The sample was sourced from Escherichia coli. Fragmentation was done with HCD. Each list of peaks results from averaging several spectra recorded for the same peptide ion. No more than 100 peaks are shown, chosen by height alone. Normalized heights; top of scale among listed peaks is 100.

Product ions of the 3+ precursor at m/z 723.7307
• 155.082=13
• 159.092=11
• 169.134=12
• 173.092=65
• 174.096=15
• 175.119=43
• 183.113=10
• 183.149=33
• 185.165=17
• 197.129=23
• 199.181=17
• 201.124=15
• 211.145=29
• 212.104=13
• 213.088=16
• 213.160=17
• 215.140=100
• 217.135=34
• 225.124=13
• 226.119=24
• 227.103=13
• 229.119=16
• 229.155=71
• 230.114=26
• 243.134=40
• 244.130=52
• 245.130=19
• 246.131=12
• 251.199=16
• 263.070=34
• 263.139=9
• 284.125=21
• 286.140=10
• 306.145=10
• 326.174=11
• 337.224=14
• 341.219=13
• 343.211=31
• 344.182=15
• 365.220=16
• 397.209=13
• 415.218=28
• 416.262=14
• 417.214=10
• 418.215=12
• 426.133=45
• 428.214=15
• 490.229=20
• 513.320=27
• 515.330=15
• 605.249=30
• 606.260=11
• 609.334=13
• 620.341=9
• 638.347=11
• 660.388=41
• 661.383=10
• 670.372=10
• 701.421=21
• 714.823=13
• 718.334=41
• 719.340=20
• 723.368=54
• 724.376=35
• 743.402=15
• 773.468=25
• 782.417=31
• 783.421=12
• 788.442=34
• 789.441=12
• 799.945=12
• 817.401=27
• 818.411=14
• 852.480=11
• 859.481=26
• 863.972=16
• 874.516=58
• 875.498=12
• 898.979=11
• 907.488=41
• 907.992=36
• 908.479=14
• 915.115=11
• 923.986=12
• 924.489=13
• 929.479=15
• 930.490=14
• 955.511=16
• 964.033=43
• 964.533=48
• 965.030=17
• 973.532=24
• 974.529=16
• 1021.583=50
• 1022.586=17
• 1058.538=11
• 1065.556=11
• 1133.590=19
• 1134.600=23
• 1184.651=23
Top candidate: ELLSQIRNELNASWVQLR [confident, 99%]
Modifications: none
Molecular formula: C95H157N29O29
Theoretical neutral mass: 2168.1702 Da
Cleavages seen: 11 of 17
Interpreted peaks: 159.092 immonium W, 175.119 y1, 215.140 a2, 225.124 b2-H2O, 243.134 b2, 341.219 int VQL, 416.262 y3, 428.214 int ELNA, 515.330 y4, 743.402 y12²⁺, 788.442 y6, 789.441 y6 iso1, 799.945 y13²⁺, 859.481 y7, 863.972 y14²⁺, 898.979 y15-NH3²⁺, 907.488 y15²⁺, 907.992 y15²⁺ iso1, 908.479 y15²⁺ iso2, 955.511 y8-H2O, 964.033 y16²⁺, 964.533 y16²⁺ iso1, 965.030 y16²⁺ iso2, 973.532 y8, 974.529 y8 iso1